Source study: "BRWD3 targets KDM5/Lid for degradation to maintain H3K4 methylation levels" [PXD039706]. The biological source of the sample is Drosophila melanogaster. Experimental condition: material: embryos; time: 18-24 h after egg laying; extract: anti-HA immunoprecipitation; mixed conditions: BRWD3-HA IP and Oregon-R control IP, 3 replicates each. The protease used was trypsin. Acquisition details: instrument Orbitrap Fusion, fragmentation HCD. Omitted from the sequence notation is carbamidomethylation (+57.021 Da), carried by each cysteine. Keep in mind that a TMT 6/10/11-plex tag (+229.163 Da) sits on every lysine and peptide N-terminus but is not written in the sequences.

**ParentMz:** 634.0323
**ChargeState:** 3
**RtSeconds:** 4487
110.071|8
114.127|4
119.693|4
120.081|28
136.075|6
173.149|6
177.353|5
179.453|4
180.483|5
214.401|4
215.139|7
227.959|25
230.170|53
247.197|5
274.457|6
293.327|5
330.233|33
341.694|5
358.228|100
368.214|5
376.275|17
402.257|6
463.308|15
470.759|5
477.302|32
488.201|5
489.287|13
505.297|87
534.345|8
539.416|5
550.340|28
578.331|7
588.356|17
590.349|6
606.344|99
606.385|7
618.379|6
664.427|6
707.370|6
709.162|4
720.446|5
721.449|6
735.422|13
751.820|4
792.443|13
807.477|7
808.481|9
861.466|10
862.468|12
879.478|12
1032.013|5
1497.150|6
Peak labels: 376.275 y1, 463.308 y2, 550.340 y3, 720.446 y5, 807.477 y6, 402.257 b2, 489.287 b3, 588.356 b4, 735.422 b5, 792.443 b6, 879.478 b7, 861.466 b7-18, 120.081 immonium F, 230.170 tag ion
What it could be:
1. TASVFGSITSGISSK	very strong
Modifications: only the fixed ones; Calculated monoisotopic mass: 1899.0719 Da; Precursor mass error: +1.7 ppm; Share of listed intensity explained: 30%; Bond coverage: 11 of 14; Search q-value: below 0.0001; Measured neutral mass: 1899.075 Da